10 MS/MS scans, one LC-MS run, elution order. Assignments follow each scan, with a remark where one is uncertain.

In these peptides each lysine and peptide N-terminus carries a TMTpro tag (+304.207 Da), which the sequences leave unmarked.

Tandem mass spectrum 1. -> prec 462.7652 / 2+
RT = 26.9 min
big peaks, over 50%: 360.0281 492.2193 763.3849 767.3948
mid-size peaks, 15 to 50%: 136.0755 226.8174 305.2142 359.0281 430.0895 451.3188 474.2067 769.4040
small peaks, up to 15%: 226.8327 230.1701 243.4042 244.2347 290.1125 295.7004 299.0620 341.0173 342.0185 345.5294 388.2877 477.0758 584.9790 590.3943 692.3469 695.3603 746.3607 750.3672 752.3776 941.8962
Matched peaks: no ion series assigned
Ranking: not identified

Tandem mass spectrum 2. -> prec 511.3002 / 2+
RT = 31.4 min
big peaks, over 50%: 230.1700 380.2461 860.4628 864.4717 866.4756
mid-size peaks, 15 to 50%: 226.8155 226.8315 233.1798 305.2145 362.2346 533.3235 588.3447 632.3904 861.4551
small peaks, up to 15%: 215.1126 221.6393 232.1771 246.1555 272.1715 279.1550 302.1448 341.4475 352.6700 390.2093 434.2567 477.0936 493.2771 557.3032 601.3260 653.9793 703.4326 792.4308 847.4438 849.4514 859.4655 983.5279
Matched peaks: 390.21 -> y4, 588.34 -> y6 +VV, 434.26 -> b1 +E, 533.32 -> b2 +V, 632.39 -> b3 +V, 703.43 -> b4 +A, 215.11 -> y2-NH3, 302.14 -> y3-NH3, 305.21 -> intact tag
Ranking:
1. EVVASGR - 70%

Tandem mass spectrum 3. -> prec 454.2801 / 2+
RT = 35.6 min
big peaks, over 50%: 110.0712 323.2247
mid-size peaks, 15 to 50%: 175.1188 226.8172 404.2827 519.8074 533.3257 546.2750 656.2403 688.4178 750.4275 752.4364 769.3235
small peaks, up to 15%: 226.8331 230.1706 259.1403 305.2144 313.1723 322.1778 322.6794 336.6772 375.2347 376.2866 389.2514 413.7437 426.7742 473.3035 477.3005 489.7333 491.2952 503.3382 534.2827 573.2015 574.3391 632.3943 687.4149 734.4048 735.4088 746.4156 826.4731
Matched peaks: no ion series assigned
Ranking: none found

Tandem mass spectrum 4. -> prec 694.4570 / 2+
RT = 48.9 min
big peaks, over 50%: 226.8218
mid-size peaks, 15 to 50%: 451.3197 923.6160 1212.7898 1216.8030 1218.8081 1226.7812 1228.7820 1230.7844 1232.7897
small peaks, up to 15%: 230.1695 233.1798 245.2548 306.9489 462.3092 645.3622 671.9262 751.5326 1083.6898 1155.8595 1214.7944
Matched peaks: no ion series assigned
Ranking: no peptide assigned

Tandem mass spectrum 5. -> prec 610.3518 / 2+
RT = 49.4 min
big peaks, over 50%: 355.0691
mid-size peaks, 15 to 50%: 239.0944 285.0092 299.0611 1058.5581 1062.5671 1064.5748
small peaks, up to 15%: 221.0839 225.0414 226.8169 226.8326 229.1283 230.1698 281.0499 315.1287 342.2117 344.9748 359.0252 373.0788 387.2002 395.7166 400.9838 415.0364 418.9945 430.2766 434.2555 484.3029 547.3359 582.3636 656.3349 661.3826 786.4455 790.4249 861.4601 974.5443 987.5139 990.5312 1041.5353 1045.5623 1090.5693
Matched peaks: 430.28 -> y4, 786.45 -> y7 +INE, 434.26 -> b1 +E, 547.34 -> b2 +I, 661.38 -> b3 +N, 790.42 -> b4 +E, 861.46 -> b5 +A, 974.54 -> b6 +L, 229.13 -> y2-NH3, 342.21 -> y3-NH3, 656.33 -> y6-NH3
Ranking:
1. EINEALAR - 90%
Mods: only the fixed ones; Precursor error: -0.2 ppm; Residues whose order the peaks leave open: A7-R8

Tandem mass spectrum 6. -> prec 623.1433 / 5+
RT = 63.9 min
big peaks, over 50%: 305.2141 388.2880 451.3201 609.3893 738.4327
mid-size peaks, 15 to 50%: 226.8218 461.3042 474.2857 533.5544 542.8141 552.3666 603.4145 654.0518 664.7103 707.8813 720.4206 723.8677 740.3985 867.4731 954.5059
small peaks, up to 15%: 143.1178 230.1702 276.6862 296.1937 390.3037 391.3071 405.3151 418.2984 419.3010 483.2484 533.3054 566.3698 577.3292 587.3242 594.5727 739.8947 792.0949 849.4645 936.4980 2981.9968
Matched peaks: no ion series assigned
Ranking: unknown

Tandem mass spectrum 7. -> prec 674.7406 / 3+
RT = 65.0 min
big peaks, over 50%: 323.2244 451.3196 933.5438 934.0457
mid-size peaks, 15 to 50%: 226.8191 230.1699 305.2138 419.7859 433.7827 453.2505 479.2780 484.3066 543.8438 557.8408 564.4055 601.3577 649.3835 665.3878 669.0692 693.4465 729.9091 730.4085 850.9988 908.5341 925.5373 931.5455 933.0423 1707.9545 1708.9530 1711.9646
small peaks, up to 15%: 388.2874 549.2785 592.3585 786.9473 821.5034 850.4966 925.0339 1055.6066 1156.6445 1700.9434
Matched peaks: 451.32 -> y1 +K, 564.41 -> y2 +L, 693.45 -> y3 +E, 821.50 -> y5 +AG, 601.36 -> b5(2+), 665.39 -> b7(2+) +AG, 729.91 -> b8(2+) +E, 592.36 -> b5-H2O(2+), 669.07 -> precursor-NH3(3+), 305.21 -> intact tag, 730.41 -> b8(2+) isotope
Ranking:
1. DTFKTAGELK - 60%

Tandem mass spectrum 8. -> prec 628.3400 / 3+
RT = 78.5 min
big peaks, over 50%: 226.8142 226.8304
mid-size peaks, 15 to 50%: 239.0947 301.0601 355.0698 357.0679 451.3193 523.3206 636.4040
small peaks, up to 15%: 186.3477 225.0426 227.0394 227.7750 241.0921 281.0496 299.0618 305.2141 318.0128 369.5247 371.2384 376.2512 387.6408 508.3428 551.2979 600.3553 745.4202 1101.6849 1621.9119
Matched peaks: no ion series assigned
Ranking: no peptide assigned

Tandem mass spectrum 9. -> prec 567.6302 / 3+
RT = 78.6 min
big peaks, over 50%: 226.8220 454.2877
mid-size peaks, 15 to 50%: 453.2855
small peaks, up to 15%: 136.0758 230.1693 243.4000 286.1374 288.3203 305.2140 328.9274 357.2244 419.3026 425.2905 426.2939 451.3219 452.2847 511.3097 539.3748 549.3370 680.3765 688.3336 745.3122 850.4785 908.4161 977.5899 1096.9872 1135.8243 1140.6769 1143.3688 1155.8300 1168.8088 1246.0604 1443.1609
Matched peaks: 688.33 -> y7, 908.42 -> y9 +GY, 549.34 -> b2 +ML, 680.38 -> b3 +M, 850.48 -> b5 +LG, 136.08 -> imm Y, 305.21 -> intact tag
Ranking:
1. MLMLGYADNVGGR - 85%
Mods: only the fixed ones; Precursor error: -1.3 ppm; Residues whose order the peaks leave open: M1-L2, A7-R13

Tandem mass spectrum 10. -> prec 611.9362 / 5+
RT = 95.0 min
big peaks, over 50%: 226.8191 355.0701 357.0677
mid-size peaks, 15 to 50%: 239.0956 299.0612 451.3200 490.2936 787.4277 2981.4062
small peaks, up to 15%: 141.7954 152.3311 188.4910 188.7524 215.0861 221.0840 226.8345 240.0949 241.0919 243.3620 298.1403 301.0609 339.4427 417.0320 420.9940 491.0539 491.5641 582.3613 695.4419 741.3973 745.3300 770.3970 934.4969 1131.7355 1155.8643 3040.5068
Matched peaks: no ion series assigned
Ranking: none found

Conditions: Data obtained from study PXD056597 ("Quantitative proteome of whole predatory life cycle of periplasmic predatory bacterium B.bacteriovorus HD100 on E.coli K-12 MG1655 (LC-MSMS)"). Sample source (organism): Bdellovibrio bacteriovorus HD100. Conditions of this sample: strain: HD100 and K-12 MG1655; material: cell pellet; genotype: wild type; medium: Ca/HEPES buffer. Digestion protease: trypsin. Data acquired on Orbitrap Fusion Lumos.